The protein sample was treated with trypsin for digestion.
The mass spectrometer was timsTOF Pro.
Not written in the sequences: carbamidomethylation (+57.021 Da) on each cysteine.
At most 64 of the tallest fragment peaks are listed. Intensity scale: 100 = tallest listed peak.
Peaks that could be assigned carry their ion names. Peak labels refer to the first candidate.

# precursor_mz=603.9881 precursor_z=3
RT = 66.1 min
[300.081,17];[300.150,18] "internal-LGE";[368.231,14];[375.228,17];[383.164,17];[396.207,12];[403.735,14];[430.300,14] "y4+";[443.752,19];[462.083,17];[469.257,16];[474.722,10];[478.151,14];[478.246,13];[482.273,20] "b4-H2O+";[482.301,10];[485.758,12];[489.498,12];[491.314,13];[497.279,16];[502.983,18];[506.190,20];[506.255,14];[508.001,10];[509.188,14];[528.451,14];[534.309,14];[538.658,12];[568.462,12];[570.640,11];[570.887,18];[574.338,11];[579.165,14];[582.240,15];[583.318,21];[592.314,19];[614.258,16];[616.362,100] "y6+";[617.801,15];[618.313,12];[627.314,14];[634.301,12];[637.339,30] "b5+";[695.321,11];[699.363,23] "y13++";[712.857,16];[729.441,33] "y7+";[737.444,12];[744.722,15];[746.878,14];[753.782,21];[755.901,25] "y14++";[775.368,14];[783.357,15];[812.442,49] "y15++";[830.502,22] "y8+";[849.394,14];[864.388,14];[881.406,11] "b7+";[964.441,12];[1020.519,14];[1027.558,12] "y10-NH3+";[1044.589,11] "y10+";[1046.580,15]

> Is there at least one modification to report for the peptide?
None.

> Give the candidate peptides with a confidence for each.
WILSHEDVTLGELLGK
Estimated probability: 99%

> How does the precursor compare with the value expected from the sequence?
The error is -13.7 ppm, given a calculated m/z of 603.9964.

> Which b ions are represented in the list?
b5 and b7.

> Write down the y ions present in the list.
y4, y6, y7, y8, y10, y13, y14 and y15.